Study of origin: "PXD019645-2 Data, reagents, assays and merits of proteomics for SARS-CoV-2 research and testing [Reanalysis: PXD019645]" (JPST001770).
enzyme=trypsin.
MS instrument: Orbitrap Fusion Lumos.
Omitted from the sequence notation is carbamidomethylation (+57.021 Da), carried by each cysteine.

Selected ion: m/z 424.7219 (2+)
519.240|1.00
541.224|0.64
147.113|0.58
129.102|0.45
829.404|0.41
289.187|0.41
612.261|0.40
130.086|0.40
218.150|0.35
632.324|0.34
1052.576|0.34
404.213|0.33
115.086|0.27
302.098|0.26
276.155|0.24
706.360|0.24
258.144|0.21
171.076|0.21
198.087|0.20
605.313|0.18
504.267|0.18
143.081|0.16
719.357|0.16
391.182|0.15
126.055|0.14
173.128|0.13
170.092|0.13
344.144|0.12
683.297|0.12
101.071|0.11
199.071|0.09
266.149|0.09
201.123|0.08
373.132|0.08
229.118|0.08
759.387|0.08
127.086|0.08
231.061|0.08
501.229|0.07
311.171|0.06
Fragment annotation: y1+ +K at 147.11, y2+ +E at 276.16, y3+ +D at 391.18, y4+ +L at 504.27, y5+ +T at 605.31, y6+ +T at 706.36, b2+ +AA at 143.08, y1-H2O+ at 129.10, y1-NH3+ at 130.09, y2-H2O+ at 258.14, y7-H2O+ at 759.39, a2+ at 115.09
Candidate: AATTLDEK
Posterior probability: 0.99
Theoretical neutral mass: 847.4287 Da
Error: +0.6 ppm
Matched intensity: 33%
Bond coverage: 6 of 7
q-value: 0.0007
Neutral mass: 847.429 Da
Likely interfering peptide: QSLDDAAK (2+, m/z 424.21): y2+ at 218.15, y3+ at 289.19, y4+ at 404.21, y5+ at 519.24, y6+ at 632.32, y7+ at 719.36